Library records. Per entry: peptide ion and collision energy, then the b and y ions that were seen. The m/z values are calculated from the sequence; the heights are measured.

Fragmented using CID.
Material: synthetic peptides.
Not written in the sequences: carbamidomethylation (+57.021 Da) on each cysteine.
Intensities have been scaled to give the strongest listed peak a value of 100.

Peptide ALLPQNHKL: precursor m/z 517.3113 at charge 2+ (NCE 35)
185.128; 21 <b2> | 256.153; 1 <y4++> | 260.197; 5 <y2> | 298.213; 14 <b3>
320.182; 14 <y5++> | 368.709; 51 <y6++> | 395.265; 8 <b4> | 397.256; 3 <y3>
425.251; 71 <y7++> | 451.764; 40 <b8++> | 481.793; 5 <y8++> | 511.299; 3 <y4>
523.324; 1 <b5> | 637.367; 2 <b6> | 639.357; 1 <y5> | 736.410; 100 <y6>
774.426; 8 <b7> | 849.494; 10 <y7> | 902.521; 4 <b8>

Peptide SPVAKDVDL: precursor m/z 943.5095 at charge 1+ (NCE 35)
284.160; 4 <b3> | 346.197; 1 <y3> | 355.198; 11 <b4> | 461.224; 1 <y4>
483.293; 17 <b5> | 589.319; 18 <y5> | 598.320; 26 <b6> | 660.356; 40 <y6>
697.388; 100 <b7> | 759.425; 8 <y7> | 812.415; 85 <b8> | 856.477; 2 <y8>

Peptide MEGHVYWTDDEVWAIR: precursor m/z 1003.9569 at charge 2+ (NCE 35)
288.203; 1 <y2> | 318.112; 1 <b3> | 359.240; 4 <y3> | 455.171; 13 <b4>
502.246; 1 <y8++> | 502.718; 1 <b8++> | 545.319; 12 <y4> | 554.239; 38 <b5>
560.232; 1 <b9++> | 644.388; 9 <y5> | 682.267; 1 <b11++> | 717.302; 29 <b6>
727.341; 1 <y11++> | 773.430; 22 <y6> | 824.840; 1 <b13++> | 845.405; 12 <y13++>
860.359; 3 <b14++> | 873.915; 32 <y14++> | 888.457; 22 <y7> | 903.382; 26 <b7>
938.437; 3 <y15++> | 1003.484; 1 <y8> | 1104.532; 47 <y9> | 1119.456; 10 <b9>
1234.483; 7 <b10> | 1290.611; 62 <y10> | 1363.526; 5 <b11> | 1453.675; 100 <y11>
1462.594; 10 <b12> | 1552.743; 22 <y12> | 1648.674; 6 <b13> | 1689.802; 1 <y13>
1719.711; 2 <b14> | 1746.823; 1 <y14> | 1832.795; 5 <b15>

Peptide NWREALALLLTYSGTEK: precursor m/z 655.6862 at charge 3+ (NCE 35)
189.105; 1 <y3++> | 229.119; 1 <b3++> | 261.132; 3 <y5++> | 276.155; 2 <y2>
293.640; 1 <b4++> | 301.130; 1 <b2> | 329.159; 2 <b5++> | 342.664; 3 <y6++>
377.203; 8 <y3> | 393.187; 2 <y7++> | 421.219; 9 <b7++> | 434.225; 28 <y4>
449.729; 7 <y8++> | 457.231; 3 <b3> | 477.761; 20 <b8++> | 506.271; 6 <y9++>
521.257; 27 <y5> | 534.303; 36 <b9++> | 562.814; 9 <y10++> | 586.273; 7 <b4>
590.846; 67 <b10++> | 598.332; 11 <y11++> | 641.369; 100 <b11++> | 657.310; 1 <b5>
684.320; 47 <y6> | 690.393; 3 <y13++> | 722.901; 6 <b12++> | 766.417; 50 <b13++>
770.394; 5 <b6> | 785.368; 47 <y7> | 794.928; 10 <b14++> | 832.965; 6 <y15++>
841.432; 8 <b7> | 845.452; 13 <b15++> | 898.452; 21 <y8> | 909.973; 9 <b16++>
926.004; 5 <y16++> | 954.516; 17 <b8> | 1011.536; 4 <y9> | 1067.600; 11 <b9>
1124.620; 1 <y10> | 1180.684; 2 <b10> | 1195.657; 1 <y11> | 1281.731; 1 <b11>